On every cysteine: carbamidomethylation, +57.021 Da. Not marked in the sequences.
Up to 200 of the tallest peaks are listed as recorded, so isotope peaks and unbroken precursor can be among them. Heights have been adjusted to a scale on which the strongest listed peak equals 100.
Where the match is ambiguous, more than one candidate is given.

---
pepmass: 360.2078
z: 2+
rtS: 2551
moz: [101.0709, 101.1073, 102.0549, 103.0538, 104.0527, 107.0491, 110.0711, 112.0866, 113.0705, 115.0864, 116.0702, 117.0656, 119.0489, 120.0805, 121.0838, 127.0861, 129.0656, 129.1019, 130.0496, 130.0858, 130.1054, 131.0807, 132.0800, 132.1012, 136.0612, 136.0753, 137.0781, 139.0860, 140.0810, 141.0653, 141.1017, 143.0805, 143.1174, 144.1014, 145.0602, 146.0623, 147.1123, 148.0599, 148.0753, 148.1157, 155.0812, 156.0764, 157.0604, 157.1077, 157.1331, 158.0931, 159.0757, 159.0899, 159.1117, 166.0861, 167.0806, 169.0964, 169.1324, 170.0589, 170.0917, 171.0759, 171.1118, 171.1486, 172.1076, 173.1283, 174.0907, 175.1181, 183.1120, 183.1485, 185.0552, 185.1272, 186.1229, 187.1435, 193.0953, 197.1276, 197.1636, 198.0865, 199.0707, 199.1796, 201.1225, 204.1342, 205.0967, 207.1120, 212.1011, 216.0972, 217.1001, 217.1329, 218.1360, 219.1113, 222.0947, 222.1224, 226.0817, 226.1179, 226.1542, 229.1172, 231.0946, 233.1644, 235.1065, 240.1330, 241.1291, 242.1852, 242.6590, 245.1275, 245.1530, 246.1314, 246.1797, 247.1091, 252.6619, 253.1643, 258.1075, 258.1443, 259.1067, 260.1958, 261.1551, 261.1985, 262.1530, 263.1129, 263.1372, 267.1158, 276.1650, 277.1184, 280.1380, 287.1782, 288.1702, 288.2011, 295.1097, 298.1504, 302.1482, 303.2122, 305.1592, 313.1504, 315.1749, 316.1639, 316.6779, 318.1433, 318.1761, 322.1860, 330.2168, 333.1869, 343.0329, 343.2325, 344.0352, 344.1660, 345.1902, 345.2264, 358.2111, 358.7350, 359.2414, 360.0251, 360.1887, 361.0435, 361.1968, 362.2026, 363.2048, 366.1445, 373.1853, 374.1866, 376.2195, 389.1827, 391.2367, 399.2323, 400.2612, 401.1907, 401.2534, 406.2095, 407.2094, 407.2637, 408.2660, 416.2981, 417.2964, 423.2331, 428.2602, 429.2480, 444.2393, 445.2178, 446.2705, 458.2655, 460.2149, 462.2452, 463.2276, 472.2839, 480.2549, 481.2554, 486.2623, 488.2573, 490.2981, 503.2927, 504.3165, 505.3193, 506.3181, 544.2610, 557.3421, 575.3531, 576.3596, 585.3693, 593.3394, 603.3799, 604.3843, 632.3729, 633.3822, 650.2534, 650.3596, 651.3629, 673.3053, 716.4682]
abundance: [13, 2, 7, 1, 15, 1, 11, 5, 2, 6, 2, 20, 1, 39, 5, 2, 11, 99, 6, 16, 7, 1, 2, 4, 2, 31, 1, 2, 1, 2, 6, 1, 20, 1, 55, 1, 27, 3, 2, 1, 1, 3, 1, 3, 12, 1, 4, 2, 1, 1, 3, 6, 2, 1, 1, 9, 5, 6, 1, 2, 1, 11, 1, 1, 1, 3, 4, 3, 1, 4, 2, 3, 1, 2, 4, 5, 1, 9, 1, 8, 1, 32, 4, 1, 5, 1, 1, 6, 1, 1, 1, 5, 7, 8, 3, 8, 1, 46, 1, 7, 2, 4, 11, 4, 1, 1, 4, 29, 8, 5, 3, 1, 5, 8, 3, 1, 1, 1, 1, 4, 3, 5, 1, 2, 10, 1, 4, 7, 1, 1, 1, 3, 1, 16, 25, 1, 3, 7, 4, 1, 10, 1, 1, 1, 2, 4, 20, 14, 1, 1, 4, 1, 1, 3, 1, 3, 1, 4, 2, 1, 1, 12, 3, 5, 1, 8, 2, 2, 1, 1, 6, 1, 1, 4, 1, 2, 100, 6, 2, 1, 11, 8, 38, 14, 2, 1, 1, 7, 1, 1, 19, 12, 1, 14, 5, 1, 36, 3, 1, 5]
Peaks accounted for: y1-H2O 129.1019, b2 145.0602, imm F 120.0805, y4 504.3165, y2 260.1958, y1 147.1123, a2 117.0656, y1-NH3 130.0858, y6 632.3729, y4+i 505.3193, y3 407.2637, y4²⁺ 252.6619, internal PFI 358.2111, y2-H2O 242.1852, b3 216.0972, y5 575.3531, y1-H2O+i 130.1054, internal APF 316.1639, internal GAP 226.1179, imm F+i 121.0838, y6+i 633.3822, y2+i 261.1985, internal GAPF 373.1853, y4²⁺+i 253.1643, b3-H2O 198.0865, y3+i 408.2660, imm K 101.1073, internal APFI 429.2480, y4+2i 506.3181, b2+i 146.0623, y5+i 576.3596, y1+i 148.1157, b3+i 217.1001, b4 313.1504, b5 460.2149, internal GAPF+i 374.1866
Rank 1: SGAPFIK
P(correct): 99%
PTMs: none
Formula: C34H54N8O9
Precursor error: -0.5 ppm
Bonds covered: 6 of 6
Source protein: ATP-dependent protease ATPase subunit ClpY (clpY, P39778)

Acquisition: Species sampled: Bacillus subtilis subsp. subtilis str. 168. Experimental condition: strain: 168 trp+; material: cells (intracellular proteins); extract: Lys-C digest; method: Q Exactive, HCD. Acquired with HCD fragmentation.